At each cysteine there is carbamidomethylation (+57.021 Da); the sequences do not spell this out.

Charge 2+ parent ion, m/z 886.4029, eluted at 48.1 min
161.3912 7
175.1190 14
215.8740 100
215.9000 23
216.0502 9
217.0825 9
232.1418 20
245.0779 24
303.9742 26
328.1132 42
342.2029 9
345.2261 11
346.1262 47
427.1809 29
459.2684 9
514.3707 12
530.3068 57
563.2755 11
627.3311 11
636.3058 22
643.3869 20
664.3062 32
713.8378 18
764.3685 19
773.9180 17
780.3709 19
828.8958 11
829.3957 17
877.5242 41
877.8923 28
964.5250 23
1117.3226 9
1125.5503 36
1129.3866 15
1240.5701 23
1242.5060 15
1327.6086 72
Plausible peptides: unassigned

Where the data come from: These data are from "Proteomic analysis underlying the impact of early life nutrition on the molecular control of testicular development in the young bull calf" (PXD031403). Organism(s): Bos taurus. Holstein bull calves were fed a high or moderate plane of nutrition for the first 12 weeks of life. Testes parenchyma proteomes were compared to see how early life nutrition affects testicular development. Experimental condition: material: testes parenchyma. The peptides come from proteins digested with trypsin. MS instrument: Q Exactive | fragmentation: HCD.